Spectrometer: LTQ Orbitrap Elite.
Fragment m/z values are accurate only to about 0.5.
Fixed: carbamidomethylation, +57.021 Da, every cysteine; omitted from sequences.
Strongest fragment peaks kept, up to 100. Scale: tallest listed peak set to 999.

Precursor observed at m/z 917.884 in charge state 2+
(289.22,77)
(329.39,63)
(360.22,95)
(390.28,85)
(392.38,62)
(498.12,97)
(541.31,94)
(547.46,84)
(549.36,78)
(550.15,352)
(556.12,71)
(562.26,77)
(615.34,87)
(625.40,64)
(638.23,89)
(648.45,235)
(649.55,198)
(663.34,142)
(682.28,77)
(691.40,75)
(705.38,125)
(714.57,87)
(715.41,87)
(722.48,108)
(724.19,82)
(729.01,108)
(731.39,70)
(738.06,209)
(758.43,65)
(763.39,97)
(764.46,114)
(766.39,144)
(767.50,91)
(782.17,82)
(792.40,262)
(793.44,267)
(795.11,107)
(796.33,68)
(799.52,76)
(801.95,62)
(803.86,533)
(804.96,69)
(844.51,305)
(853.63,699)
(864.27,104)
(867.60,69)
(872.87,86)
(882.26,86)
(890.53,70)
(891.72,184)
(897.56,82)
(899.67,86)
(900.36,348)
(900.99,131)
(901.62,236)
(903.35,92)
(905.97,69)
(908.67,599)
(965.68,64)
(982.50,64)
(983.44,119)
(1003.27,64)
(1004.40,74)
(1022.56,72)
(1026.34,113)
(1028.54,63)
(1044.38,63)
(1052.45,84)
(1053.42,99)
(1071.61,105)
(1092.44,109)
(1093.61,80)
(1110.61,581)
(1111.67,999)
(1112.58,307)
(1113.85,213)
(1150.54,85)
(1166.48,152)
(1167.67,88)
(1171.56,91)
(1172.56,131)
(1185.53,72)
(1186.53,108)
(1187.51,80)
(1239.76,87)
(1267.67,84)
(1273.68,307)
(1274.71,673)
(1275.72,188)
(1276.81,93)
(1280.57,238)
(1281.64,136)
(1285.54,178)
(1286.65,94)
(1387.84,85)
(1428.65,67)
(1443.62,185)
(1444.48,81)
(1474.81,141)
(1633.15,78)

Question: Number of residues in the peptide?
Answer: Residue count: 15.

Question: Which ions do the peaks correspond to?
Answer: 390.28 y4, 550.15 y5 +C, 663.34 y6 +I, 792.40 y7 +E, 1052.45 y9 +ME, 1166.48 y10 +N, 1280.57 y11 +N, 1443.62 y12 +Y, 722.48 y12 2+, 803.86 y13 2+ +Y, 392.38 b3 +DIY, 1172.56 b9, 1285.54 b10 +I, 903.35 y8-H2O, 766.39 b6-NH3, 1026.34 b8-NH3, 1428.65 b11-NH3, 908.67 parent-H2O 2+, 767.50 b6-NH3 M+1, 1167.67 y10 M+1, 1281.64 y11 M+1, 1286.65 b10 M+1, 1444.48 y12 M+1

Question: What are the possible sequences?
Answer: DIYYNNMEEICGGEK (prob. 99%)

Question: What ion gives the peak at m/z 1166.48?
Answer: mz=1166.48; ion=y10; description=the last 10 residues (NMEEICGGEK), charge 1+